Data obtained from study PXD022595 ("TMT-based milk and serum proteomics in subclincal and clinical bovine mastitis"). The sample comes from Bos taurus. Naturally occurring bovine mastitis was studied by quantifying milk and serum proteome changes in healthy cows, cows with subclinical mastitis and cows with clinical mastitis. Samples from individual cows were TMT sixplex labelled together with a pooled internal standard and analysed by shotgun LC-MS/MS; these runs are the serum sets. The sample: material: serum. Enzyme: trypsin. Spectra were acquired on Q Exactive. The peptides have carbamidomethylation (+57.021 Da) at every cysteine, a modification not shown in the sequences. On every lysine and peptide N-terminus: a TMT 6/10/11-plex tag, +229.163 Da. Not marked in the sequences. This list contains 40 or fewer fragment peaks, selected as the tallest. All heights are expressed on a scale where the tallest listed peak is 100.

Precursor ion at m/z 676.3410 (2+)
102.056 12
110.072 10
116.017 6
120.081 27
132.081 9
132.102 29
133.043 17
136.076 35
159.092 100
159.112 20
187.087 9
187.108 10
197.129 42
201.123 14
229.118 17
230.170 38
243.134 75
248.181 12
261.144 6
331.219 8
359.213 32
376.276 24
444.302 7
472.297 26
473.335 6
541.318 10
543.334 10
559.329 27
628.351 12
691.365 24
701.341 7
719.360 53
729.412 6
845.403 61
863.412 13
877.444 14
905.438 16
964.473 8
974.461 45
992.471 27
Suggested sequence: EISCWSVEL [0.99]
Modified residues: only the fixed ones
Monoisotopic mass: 1350.6692 Da
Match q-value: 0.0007
Precursor neutral mass: 1350.667 Da
Residues whose order the peaks leave open: none
Identified fragments:
imm. E	102.056
y1	132.102
imm. C(cam)	133.043
imm. W	159.092
int SV-CO	159.112
int SV	187.108
int IS	201.123
int VE	229.118
whole tag	230.170
y2-H2O	243.134
y2	261.144
a1	331.219
b1	359.213
a2	444.302
b2	472.297
b3-H2O	541.318
b3	559.329
a4	691.365
b4	719.360
a5	877.444
b5	905.438
a6	964.473
b6-H2O	974.461
b6	992.471